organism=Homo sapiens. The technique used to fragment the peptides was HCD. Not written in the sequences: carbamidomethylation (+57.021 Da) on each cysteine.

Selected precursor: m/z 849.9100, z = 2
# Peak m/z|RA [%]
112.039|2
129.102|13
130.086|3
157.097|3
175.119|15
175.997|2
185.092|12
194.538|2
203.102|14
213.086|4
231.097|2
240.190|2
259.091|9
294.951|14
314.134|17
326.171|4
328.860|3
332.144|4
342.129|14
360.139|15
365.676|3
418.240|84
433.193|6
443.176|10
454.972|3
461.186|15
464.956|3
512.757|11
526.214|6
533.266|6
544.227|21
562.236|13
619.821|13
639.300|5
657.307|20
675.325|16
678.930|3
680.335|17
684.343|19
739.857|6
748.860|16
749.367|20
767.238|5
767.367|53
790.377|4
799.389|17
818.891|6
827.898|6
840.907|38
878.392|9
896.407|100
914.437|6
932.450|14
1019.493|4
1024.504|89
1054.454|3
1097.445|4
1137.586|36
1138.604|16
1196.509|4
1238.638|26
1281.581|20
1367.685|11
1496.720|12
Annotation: 175.119 = y1+ +R, 418.240 = y4+ +GSV, 533.266 = y5+ +D, 680.335 = y6+ +F, 767.367 = y7+ +S, 896.407 = y8+ +E, 1024.504 = y9+ +K, 512.757 = y9++, 1137.586 = y10+ +L, 1238.638 = y11+ +T, 619.821 = y11++, 1367.685 = y12+ +E, 684.343 = y12++, 1496.720 = y13+ +E, 748.860 = y13++, 799.389 = y14++ +T, 203.102 = b2+ +TT, 332.144 = b3+ +E, 461.186 = b4+ +E, 562.236 = b5+ +T, 675.325 = b6+ +L, 932.450 = b8+ +KE, 1019.493 = b9+ +S, 1281.581 = b11+ +FD, 878.392 = y8-H2O+, 739.857 = y13-H2O++, 790.377 = y14-H2O++, 185.092 = b2-H2O+, 314.134 = b3-H2O+, 443.176 = b4-H2O+, 544.227 = b5-H2O+, 657.307 = b6-H2O+, 914.437 = b8-H2O+, 433.193 = a4+, 840.907 = precursor-H2O++, 213.086 = TE-H2O internal, 231.097 = TE internal, 259.091 = EE internal, 342.129 = TEE-H2O internal, 360.139 = TEE internal, 749.367 = y13++ 13C
Proposed sequence: TTEETLKESFDGSVR (0.99)
Mods: none
Elemental formula: C71H115N19O29
Mass error: -3.2 ppm
Share of listed intensity explained: 88%
Backbone bonds with an ion: 12 of 14
Protein: Nucleolin (NCL, P19338)
Position in protein: 583-597
Species: Homo sapiens
Neutral mass: 1697.805 Da
Order not fixed by the main ion series: G12-V14